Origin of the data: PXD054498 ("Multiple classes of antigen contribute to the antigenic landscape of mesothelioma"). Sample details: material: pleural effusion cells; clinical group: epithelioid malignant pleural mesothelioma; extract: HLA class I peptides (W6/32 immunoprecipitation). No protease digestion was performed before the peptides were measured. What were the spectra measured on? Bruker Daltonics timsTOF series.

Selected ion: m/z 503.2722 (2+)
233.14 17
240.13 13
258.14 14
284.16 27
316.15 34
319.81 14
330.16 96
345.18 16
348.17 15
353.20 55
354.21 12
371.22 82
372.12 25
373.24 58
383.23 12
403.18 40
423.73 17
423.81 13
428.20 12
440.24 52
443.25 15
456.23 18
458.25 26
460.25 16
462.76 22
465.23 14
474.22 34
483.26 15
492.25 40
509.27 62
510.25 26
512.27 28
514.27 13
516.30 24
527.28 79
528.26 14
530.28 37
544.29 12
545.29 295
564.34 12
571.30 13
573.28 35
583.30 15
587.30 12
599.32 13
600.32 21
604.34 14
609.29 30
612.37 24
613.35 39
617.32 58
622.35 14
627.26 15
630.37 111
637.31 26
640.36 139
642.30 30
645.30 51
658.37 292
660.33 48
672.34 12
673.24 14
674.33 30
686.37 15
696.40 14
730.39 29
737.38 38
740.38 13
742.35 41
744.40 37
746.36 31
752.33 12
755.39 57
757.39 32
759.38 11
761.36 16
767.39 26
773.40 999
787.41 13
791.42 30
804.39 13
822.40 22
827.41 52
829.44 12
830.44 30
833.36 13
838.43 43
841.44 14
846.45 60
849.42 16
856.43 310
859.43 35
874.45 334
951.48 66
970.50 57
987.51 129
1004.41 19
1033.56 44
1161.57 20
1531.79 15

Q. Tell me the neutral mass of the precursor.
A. The expression (m/z − 1.00728) × 2 evaluates to 1004.530 Da.

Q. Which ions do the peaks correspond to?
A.
233.14,y2
240.13,b2-H2O
258.14,b2
316.15,internal-SID
330.16,y3-H2O
348.17,y3
371.22,b3
403.18,internal-SSID
440.24,b4-H2O
443.25,y4-H2O
458.25,b4
527.28,b5-H2O
528.26,b5-NH3
530.28,y5-H2O
545.29,b5
617.32,y6-H2O
630.37,a6
640.36,b6-H2O
658.37,b6
730.39,y7-H2O
755.39,b7-H2O
773.40,b7
846.45,a8
856.43,b8-H2O
859.43,y8-H2O
874.45,b8

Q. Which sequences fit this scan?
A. KELSSIDTL (99%)

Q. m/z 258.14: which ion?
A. The signal at m/z 258.14 is annotated b2: the first 2 residues (KE), charge 1+.

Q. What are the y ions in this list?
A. y2 and y3.

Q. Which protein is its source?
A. Galectin-8 (LGALS8, O00214), residues 295 to 303.